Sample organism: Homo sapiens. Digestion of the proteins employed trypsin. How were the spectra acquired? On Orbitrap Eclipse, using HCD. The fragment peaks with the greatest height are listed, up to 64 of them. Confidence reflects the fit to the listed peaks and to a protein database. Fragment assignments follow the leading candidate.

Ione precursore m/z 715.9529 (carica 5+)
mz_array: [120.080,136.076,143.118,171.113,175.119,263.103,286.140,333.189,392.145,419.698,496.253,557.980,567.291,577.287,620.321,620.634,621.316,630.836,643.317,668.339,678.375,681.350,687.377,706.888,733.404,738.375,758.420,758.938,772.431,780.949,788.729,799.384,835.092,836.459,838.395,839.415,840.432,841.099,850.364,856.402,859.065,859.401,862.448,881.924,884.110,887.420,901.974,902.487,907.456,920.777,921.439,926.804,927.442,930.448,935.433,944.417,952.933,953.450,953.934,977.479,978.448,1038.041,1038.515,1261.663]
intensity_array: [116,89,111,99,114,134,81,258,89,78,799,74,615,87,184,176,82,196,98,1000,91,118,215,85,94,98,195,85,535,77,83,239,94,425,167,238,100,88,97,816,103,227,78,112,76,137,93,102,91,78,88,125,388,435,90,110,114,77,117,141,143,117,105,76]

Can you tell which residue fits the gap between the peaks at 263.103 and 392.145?
The match is glutamate (E): gap 129.042, residue mass 129.043.

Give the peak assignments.
175.119 = y1, 333.189 = y3, 496.253 = y4, 567.291 = y5, 668.339 = y6, 799.384 = y7, 856.402 = y8, 927.442 = y9, 887.420 = y17^2, 952.933 = y18^2, 263.103 = b2, 392.145 = b3, 630.836 = b12^2, 687.377 = b13^2, 772.431 = b15^2, 836.459 = b16^2, 557.980 = b16^3, 901.974 = b17^2, 1038.041 = b20^2, 841.099 = b24^3, 907.456 = b26^3, 838.395 = y8-H2O, 419.698 = y8-H2O^2, 944.417 = y18-NH3^2, 678.375 = b13-H2O^2, 706.888 = b14-H2O^2, 143.118 = IG-CO internal, 171.113 = IG internal, 120.080 = immonium F, 136.076 = immonium Y

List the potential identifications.
FDEGKLKAGQSVIGLQMGTNKC(+57.02)ASQAGMTAYGTR
Probability: 0.99

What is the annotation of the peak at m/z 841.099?
m/z 841.099 is b24^3: the first 24 residues (FDEGKLKAGQSVIGLQMGTNKCAS), charge 3+.

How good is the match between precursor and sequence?
With a calculated m/z of 715.9539, the error comes to -1.4 ppm.

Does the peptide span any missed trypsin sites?
Number missed: 3, directly after K5, K7 and K21.